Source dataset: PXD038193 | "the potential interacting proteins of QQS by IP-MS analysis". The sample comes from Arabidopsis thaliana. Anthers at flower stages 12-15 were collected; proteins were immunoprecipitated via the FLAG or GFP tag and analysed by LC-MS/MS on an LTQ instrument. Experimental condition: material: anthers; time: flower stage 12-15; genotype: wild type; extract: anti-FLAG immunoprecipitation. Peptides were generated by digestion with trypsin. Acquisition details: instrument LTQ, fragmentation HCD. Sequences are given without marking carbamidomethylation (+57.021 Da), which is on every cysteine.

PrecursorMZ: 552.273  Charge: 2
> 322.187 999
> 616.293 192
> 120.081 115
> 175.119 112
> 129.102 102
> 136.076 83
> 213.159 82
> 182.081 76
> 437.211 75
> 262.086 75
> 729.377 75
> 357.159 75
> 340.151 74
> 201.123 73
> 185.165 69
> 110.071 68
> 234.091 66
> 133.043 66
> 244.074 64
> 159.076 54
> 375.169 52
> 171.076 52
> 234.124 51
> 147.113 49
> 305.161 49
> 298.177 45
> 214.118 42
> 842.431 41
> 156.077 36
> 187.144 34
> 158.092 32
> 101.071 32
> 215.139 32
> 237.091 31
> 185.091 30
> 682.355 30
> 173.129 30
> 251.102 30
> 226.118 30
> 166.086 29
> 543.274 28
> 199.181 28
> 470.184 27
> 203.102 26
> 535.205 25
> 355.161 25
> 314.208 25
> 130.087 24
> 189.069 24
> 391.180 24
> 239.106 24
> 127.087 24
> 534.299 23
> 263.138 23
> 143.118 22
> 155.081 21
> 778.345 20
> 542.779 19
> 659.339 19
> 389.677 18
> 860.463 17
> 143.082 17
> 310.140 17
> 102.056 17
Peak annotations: 101.07 = immonium Q, 102.06 = immonium E, 129.10 = y1-H2O, 130.09 = y1-NH3, 133.04 = a1, 147.11 = y1, 234.09 = a2, 244.07 = b2-H2O, 262.09 = b2, 355.16 = int PQE, 357.16 = b3-H2O, 375.17 = b3, 391.18 = y3, 616.29 = y5, 729.38 = y6
Likeliest peptide: CTILPQEDK (confident)
PTMs: only the fixed ones; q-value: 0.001; Residues the ladder does not order: C1-T2, P5-Q6, E7-D8